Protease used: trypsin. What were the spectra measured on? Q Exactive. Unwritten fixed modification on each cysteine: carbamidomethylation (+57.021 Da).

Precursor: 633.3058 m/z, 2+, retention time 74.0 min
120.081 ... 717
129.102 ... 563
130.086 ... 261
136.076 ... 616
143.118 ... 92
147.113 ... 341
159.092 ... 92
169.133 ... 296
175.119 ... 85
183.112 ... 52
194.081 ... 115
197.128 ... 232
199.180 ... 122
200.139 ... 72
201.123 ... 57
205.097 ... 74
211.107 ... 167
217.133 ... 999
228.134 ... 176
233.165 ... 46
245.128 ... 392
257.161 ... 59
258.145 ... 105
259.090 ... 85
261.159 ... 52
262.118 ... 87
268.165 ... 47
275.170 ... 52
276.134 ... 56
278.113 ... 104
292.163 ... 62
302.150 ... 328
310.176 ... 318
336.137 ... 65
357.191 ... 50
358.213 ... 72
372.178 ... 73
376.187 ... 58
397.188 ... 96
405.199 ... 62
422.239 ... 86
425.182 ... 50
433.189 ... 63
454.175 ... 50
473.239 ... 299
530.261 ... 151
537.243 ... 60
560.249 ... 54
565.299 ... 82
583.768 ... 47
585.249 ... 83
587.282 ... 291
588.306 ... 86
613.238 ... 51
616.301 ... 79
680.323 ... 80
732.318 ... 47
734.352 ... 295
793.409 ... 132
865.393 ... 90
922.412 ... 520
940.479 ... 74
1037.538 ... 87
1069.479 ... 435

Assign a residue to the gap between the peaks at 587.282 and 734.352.
The spacing comes out at 147.070. That corresponds to phenylalanine (F), residue mass 147.068.

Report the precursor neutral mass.
It is 1264.597 Da, since (m/z − 1.00728) × 2 gives that value.

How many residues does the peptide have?
11 residues in total.

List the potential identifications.
VPFGMFGGYYK
How sure: 0.99

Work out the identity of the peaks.
147.113 y1 | 310.176 y2 | 473.239 y3 | 530.261 y4 | 587.282 y5 | 734.352 y6 | 865.393 y7 | 922.412 y8 | 1069.479 y9 | 583.768 y10 2+ | 197.128 b2 | 129.102 y1-H2O | 130.086 y1-NH3 | 292.163 y2-H2O | 169.133 a2 | 205.097 int(FG) | 217.133 int(PF-CO) | 245.128 int(PF) | 262.118 int(FGG) | 278.113 int(GGY) | 302.150 int(PFG) | 336.137 int(FGM) | 425.182 int(FGGY) | 433.189 int(PFGM) | 120.081 immonium F | 136.076 immonium Y

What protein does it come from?
AMP-binding protein (TDE_0040, Q73RP5), residues 402 to 412.